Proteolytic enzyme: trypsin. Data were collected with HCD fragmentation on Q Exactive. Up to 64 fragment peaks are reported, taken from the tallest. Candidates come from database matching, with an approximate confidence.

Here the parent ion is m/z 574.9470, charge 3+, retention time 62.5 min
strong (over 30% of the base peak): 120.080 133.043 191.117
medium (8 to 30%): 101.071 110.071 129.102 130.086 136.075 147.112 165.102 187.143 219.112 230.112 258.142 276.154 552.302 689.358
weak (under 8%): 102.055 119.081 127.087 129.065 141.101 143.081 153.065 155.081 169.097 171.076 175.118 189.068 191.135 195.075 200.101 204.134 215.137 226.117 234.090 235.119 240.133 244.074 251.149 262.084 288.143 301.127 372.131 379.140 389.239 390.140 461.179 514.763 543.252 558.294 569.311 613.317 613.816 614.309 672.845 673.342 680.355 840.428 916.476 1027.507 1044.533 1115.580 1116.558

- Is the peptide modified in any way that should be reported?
  The answer is yes: carbamidomethylation on C3.

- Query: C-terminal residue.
  Lysine, i.e. K.

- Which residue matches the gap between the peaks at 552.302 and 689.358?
  Peak-to-peak difference 137.056; matches histidine (H), residue mass 137.059.

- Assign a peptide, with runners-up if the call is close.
  AFC(+57.02)TQAQNIHYLEK, confident, 99%

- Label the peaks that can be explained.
  imm F at 120.080; a(2) at 191.117; imm C(cam) at 133.043; imm H at 110.071; y(1)-H2O at 129.102; y(1) at 147.112; y(1)-NH3 at 130.086; b(2) at 219.112; imm Q at 101.071; TQ internal at 230.112; imm Y at 136.075; y(4) at 552.302; y(5) at 689.358; y(2)-H2O at 258.142; y(2) at 276.154; C(+57.02)T-CO internal at 234.090; y(10)-NH3^2 at 613.816; y(9) at 1115.580; y(3) at 389.239; C(+57.02)TQ-H2O internal at 372.131; C(+57.02)T internal at 262.084; HY internal at 301.127; y(7) at 916.476; y(10)-H2O^2 at 613.317; HYLE internal at 543.252; C(+57.02)TQA internal at 461.179; QA internal at 200.101; C(+57.02)TQ internal at 390.140; y(11)^2 iso1 at 673.342; IH internal at 251.149; y(8)-NH3 at 1027.507; b(3) at 379.140; y(9)^2 at 558.294; y(8) at 1044.533; y(11)^2 at 672.845; C(+57.02)T-H2O internal at 244.074; imm E at 102.055

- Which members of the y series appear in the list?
  y1, y2, y3, y4, y5, y7, y8, y9 and y11.